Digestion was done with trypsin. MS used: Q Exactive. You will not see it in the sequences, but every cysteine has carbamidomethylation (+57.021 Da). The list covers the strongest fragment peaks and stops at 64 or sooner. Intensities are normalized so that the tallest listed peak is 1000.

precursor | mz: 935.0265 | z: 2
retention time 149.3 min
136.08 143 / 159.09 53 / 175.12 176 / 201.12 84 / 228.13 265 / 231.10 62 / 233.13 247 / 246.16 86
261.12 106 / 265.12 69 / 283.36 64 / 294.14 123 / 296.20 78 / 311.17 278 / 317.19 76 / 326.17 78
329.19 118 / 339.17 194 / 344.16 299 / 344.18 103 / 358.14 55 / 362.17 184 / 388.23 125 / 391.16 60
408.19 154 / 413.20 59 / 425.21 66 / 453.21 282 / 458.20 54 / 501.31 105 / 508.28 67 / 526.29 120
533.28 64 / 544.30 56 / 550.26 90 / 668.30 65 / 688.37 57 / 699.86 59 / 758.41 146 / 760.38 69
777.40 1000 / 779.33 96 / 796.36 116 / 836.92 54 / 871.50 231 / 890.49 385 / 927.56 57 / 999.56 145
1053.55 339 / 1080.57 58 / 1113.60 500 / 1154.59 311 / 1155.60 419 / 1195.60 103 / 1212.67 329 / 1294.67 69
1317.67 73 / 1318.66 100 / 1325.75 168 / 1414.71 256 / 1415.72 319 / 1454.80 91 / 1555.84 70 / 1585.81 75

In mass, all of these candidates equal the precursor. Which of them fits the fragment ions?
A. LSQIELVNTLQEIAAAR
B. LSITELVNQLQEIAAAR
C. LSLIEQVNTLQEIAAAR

B

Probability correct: 99%
What each peak is: 1113.60 -> y10; 1212.67 -> y11; 871.50 -> y8; 175.12 -> y1; 1325.75 -> y12; 758.41 -> y7; 999.56 -> y9; 388.23 -> y4; 526.29 -> b5-H2O; 501.31 -> y5; 344.18 -> int(ITE); 1454.80 -> y13; 246.16 -> y2; 201.12 -> b2; 296.20 -> b3-H2O; 326.17 -> int(ITE-H2O); 317.19 -> y3; 1555.84 -> y14; 544.30 -> b5